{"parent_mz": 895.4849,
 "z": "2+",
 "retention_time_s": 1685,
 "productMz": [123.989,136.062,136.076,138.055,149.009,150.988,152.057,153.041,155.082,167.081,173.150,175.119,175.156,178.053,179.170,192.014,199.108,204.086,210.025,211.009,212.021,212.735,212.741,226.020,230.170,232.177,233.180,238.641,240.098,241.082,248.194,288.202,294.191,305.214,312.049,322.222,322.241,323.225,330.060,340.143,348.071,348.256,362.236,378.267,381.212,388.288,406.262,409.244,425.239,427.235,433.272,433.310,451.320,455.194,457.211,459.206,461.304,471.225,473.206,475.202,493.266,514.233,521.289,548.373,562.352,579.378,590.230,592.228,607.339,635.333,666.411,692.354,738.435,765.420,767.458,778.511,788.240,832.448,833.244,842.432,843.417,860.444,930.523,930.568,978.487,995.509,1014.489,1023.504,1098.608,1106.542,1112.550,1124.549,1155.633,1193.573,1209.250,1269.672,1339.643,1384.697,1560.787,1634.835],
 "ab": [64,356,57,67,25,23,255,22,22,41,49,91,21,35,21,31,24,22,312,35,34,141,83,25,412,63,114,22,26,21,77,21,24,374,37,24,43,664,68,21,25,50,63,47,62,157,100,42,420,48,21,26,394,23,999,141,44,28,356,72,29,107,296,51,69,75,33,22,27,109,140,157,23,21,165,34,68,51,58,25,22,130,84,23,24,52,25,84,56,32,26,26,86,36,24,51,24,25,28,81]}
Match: [+304.2071]-TDNGPAYTSQK[+304.2071] [0.99]
Modifications: a TMTpro tag on the N-terminus and a TMTpro tag on K11; Elemental formula: C65[13C]14H126N16[15N]4O26; Calculated monoisotopic mass: 1788.9503 Da; Error: +2.7 ppm; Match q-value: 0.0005
Ion assignments: 136.08 (imm(Y)), 305.21 (intact tag), 378.27 (a1), 406.26 (b1), 433.31 (y1-H2O), 451.32 (y1), 521.29 (b2), 562.35 (y2-NH3), 579.38 (y2), 607.34 (a3), 635.33 (b3), 666.41 (y3), 692.35 (b4), 767.46 (y4), 832.45 (a6), 842.43 (b6-H2O), 843.42 (b6-NH3), 860.44 (b6), 930.52 (y5), 995.51 (a7), 1023.50 (b7), 1098.61 (y7), 1106.54 (b8-H2O), 1124.55 (b8), 1155.63 (y8), 1193.57 (b9-H2O), 1269.67 (y9), 1339.64 (b10), 1384.70 (y10)

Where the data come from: Sample: Mus musculus. The sample: run type: fraction series; material: leukemia cells from xenograft; health: CRLF2-rearranged Ph-like B-cell acute lymphoblastic leukemia; treatment: ruxolitinib in vivo; extract: TiO2 phosphopeptide enrichment; mixed channels: ruxolitinib 0, 3, 7, 28, 56 days in two xenograft models; fraction: 18. For digestion, trypsin was used. Precursors were fragmented using HCD; instrument: Q Exactive HF.